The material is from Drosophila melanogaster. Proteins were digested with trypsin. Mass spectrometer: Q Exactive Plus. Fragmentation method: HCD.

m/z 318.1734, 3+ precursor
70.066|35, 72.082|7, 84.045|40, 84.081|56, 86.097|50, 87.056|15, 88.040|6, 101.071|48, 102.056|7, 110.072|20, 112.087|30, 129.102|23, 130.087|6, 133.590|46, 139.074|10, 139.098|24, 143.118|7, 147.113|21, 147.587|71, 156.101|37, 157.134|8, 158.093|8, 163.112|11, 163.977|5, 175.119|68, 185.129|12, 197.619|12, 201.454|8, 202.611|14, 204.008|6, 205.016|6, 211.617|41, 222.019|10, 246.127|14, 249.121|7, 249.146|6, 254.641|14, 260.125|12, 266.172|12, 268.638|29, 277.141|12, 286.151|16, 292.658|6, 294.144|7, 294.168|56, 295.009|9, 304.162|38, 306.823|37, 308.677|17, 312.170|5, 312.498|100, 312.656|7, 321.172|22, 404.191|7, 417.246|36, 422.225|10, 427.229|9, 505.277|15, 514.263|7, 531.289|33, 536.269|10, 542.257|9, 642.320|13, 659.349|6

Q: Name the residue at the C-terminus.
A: It is arginine (R).

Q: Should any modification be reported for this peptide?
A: No, nothing to report.

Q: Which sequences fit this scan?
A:
  RHQNLER	confident

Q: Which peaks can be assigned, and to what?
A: 312.498 p-NH3(3+), 147.587 b2(2+), 175.119 y1, 294.168 b2, 86.097 Imm-L/I, 101.071 Imm-Q, 211.617 b3(2+), 84.045 Imm-E-H2O, 304.162 y2, 417.246 y3, 531.289 y4, 112.087 Imm-R-NH3, 268.638 b4(2+), 321.172 y5-H2O(2+), 110.072 Imm-H, 286.151 y2-H2O, 87.056 Imm-N, 202.611 b3-H2O(2+), 642.320 y5-NH3, 277.141 b2-NH3, 266.172 a2, 260.125 b4-NH3(2+), 139.074 b2-NH3(2+), 536.269 b4, 422.225 b3, 158.093 y1-NH3, 514.263 y4-NH3, 102.056 Imm-E, 659.349 y5, 312.170 p-H2O(3+)

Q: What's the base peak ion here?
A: The ion p-NH3(3+) gives the peak at m/z 312.498; it corresponds to the whole peptide after loss of ammonia.

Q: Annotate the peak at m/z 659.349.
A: Peak at m/z 659.349, assigned y5: the last 5 residues (QNLER), charge 1+.